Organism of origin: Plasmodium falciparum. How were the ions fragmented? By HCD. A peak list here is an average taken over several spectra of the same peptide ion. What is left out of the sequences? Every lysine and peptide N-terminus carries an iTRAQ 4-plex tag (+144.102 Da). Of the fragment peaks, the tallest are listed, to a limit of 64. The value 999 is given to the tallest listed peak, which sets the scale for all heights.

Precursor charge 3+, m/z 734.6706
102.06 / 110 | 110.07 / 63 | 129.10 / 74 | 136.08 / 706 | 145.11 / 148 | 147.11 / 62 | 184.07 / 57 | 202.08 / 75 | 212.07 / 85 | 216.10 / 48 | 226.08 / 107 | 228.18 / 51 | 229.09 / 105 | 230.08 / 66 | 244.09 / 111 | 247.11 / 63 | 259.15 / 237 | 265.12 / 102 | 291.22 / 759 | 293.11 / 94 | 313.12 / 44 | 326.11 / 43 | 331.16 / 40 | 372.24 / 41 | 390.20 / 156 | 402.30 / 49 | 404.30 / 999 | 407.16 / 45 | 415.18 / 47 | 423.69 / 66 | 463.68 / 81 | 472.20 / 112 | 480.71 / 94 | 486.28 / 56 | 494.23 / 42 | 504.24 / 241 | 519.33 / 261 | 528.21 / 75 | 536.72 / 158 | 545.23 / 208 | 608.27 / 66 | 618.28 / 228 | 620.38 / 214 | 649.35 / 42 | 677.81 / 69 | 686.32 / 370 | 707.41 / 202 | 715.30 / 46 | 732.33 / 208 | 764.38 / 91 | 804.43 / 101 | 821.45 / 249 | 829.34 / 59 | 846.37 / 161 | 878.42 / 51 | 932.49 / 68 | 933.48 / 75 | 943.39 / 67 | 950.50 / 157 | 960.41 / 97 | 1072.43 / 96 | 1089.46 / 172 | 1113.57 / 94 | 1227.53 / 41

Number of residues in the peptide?
Number of residues: 16.

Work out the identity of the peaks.
immonium E (102.06), immonium Y (136.08), cleaved tag (145.11), int(NS-H2O) (184.07), int(NS) (202.08), int(NE-CO) (216.10), int(NE-H2O) (226.08), int(NN) (229.09), int(NE) (244.09), b1+ (259.15), int(EY-CO) (265.12), y1+ (291.22), int(EY) (293.11), b2+ (390.20), y2+ (404.30), int(NEY) (407.16), b3+ (504.24), y3+ (519.33), b4+ (618.28), y4+ (620.38), y5+ (707.41), b5-NH3+ (715.30), b5+ (732.33), y6-NH3+ (804.43), y6+ (821.45), b6-NH3+ (829.34), b6+ (846.37), y7-H2O+ (932.49), y7-NH3+ (933.48), b7-NH3+ (943.39), y7+ (950.50), b7+ (960.41), b8-NH3+ (1072.43), b8+ (1089.46), y8+ (1113.57)

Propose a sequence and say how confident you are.
NMNNNNNEYENSTDLK, firm, 99%

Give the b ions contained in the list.
b1, b2, b3, b4, b5, b6, b7 and b8.